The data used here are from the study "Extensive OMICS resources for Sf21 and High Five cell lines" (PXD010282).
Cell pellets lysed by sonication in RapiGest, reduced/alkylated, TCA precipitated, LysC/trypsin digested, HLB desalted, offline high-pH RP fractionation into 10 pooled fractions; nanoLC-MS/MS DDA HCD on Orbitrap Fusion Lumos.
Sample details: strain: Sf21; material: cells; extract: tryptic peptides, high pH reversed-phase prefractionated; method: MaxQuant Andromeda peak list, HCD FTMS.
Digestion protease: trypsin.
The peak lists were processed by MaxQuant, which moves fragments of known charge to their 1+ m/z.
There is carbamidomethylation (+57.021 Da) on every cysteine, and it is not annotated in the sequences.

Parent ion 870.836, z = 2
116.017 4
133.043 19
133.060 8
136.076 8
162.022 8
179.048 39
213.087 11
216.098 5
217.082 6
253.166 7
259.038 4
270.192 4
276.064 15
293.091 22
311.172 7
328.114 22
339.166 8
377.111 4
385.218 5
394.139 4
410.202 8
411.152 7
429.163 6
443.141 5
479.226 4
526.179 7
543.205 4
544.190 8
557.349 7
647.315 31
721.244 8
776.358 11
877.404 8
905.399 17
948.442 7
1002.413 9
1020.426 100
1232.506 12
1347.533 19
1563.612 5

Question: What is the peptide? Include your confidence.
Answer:
#1 IRDFDEEDPDDTNC, probability 99%

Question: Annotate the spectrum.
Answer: 1020.426 b8+, 179.048 y1+, 647.315 b5+, 328.114 internal DPD, 293.091 y2+, 1347.533 b11+, 133.043 C(cam) immonium, 905.399 b7+, 276.064 y2-NH3+, 1232.506 b10+, 213.087 internal DP, 776.358 b6+, 1002.413 b8-H2O+, 877.404 a7+, 721.244 y6+, 253.166 b2-NH3+, 429.163 internal PDDT, 217.082 internal DT, 385.218 b3+, 216.098 internal TN, 443.141 internal DPDD, 270.192 b2+, 377.111 y3-NH3+, 543.205 internal PDDTN, 394.139 y3+